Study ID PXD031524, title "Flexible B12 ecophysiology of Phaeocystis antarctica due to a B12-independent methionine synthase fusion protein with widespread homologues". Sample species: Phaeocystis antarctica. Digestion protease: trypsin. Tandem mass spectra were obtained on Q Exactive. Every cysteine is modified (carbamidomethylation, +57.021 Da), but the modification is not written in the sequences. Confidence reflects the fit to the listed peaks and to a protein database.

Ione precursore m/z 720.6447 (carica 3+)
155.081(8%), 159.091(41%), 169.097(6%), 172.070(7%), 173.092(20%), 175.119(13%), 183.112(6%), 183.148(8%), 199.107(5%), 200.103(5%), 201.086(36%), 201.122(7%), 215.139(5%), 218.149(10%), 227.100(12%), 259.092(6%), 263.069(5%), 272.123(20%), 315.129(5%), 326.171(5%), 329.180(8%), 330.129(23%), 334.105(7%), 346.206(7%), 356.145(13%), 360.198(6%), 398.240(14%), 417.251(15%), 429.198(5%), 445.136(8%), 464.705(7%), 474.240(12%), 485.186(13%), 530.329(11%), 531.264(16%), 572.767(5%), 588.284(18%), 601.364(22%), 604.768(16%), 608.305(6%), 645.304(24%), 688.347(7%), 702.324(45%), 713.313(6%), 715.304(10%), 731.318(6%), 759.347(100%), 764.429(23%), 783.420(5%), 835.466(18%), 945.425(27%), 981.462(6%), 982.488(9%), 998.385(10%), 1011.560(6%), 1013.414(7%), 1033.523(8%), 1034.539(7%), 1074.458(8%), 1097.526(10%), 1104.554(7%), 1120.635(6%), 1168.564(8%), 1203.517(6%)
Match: AEEVTGGSPEEEWGGGGGGGGGAR (confidence 99%)
Formula: C87H130N28O37 | Calculated mass: 2158.9152 Da | Source protein: CSD domain-containing protein (PANT1444_LOCUS2138, A0A7S0E1C4) | Precursor neutral mass: 2158.912 Da | Stretches of unproven order: A1-E2, T5-S8, P9-E10, G21-A23
Peak annotations:
- immonium W, 159.091
- int(GGG), 172.070
- a2, 173.092
- y1, 175.119
- int(VT-H2O), 183.112
- int(PE-CO), 199.107
- b2, 201.086
- int(VT), 201.122
- int(PE), 227.100
- int(EE), 259.092
- b3, 330.129
- int(PEE), 356.145
- y4, 360.198
- b4, 429.198
- y12-NH3(2+), 464.705
- y6, 474.240
- int(PEEE), 485.186
- y7, 531.264
- y8, 588.284
- y9, 645.304
- y10, 702.324
- b8-H2O, 713.313
- y16(2+), 715.304
- b8, 731.318
- y11, 759.347
- y12, 945.425
- y13, 1074.458
- y14, 1203.517